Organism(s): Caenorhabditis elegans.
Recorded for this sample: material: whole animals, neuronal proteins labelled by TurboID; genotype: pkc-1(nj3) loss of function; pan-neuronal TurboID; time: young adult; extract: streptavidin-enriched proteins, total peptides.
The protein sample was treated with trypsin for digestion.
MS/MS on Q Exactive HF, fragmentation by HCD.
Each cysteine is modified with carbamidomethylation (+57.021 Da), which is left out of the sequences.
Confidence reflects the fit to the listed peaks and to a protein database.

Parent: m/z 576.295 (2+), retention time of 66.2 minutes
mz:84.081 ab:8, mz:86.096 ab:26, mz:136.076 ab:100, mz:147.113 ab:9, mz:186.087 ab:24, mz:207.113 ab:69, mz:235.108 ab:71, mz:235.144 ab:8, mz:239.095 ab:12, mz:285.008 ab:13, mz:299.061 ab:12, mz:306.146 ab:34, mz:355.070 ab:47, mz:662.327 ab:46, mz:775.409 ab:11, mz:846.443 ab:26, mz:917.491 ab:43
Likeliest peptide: YAAALYSAGHK
Est. probability: 0.99
Also possible: nothing close
PTMs: none
Formula: C53H78N14O15
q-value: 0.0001
Protein match: Oligomycin sensitivity conferral protein (atp-3, Q7JNG1)
Position in protein: 55-65
Annotated peaks: 84.081 = immonium K-NH3 | 86.096 = immonium L/I | 136.076 = immonium Y | 147.113 = y1 | 207.113 = a2 | 235.108 = b2 | 306.146 = b3 | 662.327 = y6 | 775.409 = y7 | 846.443 = y8 | 917.491 = y9